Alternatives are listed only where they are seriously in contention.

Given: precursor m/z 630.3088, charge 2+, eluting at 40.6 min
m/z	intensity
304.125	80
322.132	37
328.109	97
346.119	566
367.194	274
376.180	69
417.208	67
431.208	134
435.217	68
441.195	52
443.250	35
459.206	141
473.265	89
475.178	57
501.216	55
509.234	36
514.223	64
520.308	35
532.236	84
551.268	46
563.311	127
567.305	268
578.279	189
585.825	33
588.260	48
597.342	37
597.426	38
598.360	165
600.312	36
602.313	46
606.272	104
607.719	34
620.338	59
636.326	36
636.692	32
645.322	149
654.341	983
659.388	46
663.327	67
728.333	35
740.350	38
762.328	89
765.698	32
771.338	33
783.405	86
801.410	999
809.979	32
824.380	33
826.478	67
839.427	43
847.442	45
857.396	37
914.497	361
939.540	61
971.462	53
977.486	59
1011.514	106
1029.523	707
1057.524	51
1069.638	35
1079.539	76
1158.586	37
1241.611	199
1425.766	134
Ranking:
  TEDLFSSLKGY	99%
Calculated mass: 1258.6081 Da
Precursor error: -4.0 ppm
Protein: Nck-associated protein 1-like (NCKAP1L, P55160)
Species: Homo sapiens
Order taken from the database: S7-L8, K9-Y11
Assigned peaks:
304.125	80	internal-FSS-18
322.132	37	internal-FSS
328.109	97	b3-18
346.119	566	b3
367.194	274	y3
376.180	69	internal-DLF
417.208	67	?
431.208	134	a4
435.217	68	internal-LFSS
441.195	52	b4-18
443.250	35	?
459.206	141	b4
473.265	89	?
475.178	57	?
501.216	55	?
509.234	36	?
514.223	64	?
520.308	35	?
532.236	84	?
551.268	46	?
563.311	127	?
567.305	268	y5
578.279	189	a5
585.825	33	?
588.260	48	b5-18
597.342	37	?
597.426	38	?
598.360	165	?
600.312	36	?
602.313	46	?
606.272	104	b5
607.719	34	?
620.338	59	?
636.326	36	y6-18
636.692	32	?
645.322	149	?
654.341	983	y6
659.388	46	?
663.327	67	?
728.333	35	?
740.350	38	?
762.328	89	b7-18
765.698	32	?
771.338	33	?
783.405	86	y7-18
801.410	999	y7
809.979	32	?
824.380	33	?
826.478	67	?
839.427	43	?
847.442	45	?
857.396	37	?
914.497	361	y8
939.540	61	?
971.462	53	?
977.486	59	?
1011.514	106	y9-18
1029.523	707	y9
1057.524	51	?
1069.638	35	?
1079.539	76	?
1158.586	37	y10
1241.611	199	?
1425.766	134	?

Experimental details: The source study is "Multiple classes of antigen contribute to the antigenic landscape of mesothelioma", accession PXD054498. The sample was sourced from Homo sapiens. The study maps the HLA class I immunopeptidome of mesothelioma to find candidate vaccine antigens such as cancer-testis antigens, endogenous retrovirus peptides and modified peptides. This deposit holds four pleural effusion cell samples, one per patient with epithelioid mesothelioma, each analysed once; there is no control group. Conditions of this sample: material: pleural effusion cells; clinical group: epithelioid malignant pleural mesothelioma; extract: HLA class I peptides (W6/32 immunoprecipitation). No enzymatic digestion preceded the measurement of these peptides. Data acquired on Bruker Daltonics timsTOF series.